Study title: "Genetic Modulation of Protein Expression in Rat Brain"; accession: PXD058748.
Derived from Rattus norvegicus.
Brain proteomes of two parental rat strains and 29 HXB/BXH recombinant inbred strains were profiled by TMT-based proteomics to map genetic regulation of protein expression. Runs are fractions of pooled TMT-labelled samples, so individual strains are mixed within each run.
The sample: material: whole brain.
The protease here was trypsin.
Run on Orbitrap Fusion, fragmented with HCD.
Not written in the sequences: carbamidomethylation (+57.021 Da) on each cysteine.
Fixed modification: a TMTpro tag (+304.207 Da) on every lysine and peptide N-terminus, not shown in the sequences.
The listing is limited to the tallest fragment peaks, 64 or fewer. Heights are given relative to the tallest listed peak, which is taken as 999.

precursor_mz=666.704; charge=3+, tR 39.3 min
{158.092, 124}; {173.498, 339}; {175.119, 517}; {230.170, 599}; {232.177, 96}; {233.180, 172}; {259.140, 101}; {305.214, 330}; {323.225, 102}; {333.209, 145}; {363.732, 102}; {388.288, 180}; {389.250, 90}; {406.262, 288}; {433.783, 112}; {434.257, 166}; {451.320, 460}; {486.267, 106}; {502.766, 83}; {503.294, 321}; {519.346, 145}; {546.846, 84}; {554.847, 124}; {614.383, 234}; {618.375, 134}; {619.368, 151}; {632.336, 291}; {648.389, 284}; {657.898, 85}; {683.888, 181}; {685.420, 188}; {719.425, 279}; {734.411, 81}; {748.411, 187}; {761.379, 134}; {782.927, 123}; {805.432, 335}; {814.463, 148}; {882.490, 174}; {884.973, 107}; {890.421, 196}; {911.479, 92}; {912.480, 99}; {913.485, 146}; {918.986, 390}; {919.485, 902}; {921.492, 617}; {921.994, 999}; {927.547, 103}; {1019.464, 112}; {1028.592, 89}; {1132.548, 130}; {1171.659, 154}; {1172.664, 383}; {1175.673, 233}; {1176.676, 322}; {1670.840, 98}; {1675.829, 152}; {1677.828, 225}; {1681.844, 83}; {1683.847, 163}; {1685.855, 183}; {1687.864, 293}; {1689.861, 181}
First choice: EKLEEEENLTR (prob. 99%)
Matched intensity: 29%
Cleavages seen: 9 of 10
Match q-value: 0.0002
Taxon: Rattus norvegicus
Observed mass: 1997.090 Da
Identified fragments:
158.092: y1-NH3
175.119: y1
259.140: y2-NH3
305.214: cleaved tag
389.250: y3
406.262: a1
433.783: b2²⁺
434.257: b1
486.267: y4-NH3
503.294: y4
554.847: b4²⁺
619.368: b5²⁺
632.336: y5
683.888: b6²⁺
748.411: b7²⁺
761.379: y6
782.927: y10²⁺
805.432: b8²⁺
890.421: y7
1019.464: y8
1132.548: y9